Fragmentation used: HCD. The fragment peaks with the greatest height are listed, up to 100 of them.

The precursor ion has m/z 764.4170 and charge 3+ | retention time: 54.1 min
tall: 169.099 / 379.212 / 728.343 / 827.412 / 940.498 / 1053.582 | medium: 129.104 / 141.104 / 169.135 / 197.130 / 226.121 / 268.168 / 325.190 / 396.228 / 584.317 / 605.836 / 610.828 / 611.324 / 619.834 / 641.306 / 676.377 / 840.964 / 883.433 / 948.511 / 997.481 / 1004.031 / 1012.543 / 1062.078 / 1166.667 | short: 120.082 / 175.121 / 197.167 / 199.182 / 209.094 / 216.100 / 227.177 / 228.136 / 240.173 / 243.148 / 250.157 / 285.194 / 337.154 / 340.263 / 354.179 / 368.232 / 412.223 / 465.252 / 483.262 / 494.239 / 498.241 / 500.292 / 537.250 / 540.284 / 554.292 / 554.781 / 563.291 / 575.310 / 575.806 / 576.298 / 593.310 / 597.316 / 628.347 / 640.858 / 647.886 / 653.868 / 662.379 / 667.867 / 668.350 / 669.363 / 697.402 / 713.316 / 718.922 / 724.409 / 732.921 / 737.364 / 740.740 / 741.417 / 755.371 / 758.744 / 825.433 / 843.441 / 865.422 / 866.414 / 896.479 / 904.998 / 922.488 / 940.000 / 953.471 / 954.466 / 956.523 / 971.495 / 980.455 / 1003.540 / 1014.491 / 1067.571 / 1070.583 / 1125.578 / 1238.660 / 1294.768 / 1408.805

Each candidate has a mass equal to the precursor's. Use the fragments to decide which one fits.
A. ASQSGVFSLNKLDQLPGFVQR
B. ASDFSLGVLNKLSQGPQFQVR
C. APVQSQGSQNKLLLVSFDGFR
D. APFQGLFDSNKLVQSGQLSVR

Answer: C

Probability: 90%
Other possibilities: PAVQSQGSQNKLLLVSFDGFR (5%)
What each peak is (best match):
120.082  F immonium
141.104  a2
169.099  b2
169.135  internal-PV-CO
175.121  y1
197.130  internal-PV
199.182  internal-LL-CO
216.100  internal-QS
227.177  internal-LL
228.136  internal-VQ
240.173  a3
243.148  internal-NK
250.157  b3-H2O
268.168  b3
325.190  internal-PVQ
340.263  internal-LLL
368.232  a4
379.212  y3
396.228  b4
412.223  internal-PVQS
465.252  b5-H2O
483.262  b5
494.239  y4
540.284  internal-PVQSQ
554.781  b11-NH3^2
563.291  b11^2
593.310  b6-H2O
610.828  b12-H2O^2
611.324  b6
619.834  b12^2
641.306  y5
647.886  y11^2
667.867  b13-NH3^2
676.377  b13^2
724.409  b14-NH3^2
728.343  y6
732.921  b14^2
737.364  b8-H2O
740.740  y20^3
755.371  b8
758.744  prec-NH3^3
827.412  y7
840.964  y15^2
865.422  b9-H2O
866.414  b9-NH3
883.433  b9
896.479  y16-NH3^2
904.998  y16^2
922.488  y8-H2O
940.000  y17-NH3^2
940.498  y8
948.511  y17^2
980.455  b10-NH3
997.481  b10
1003.540  y18-H2O^2
1004.031  y18-NH3^2
1012.543  y18^2
1053.582  y9
1062.078  y19^2
1125.578  b11
1166.667  y10
1238.660  b12
1294.768  y11
1408.805  y12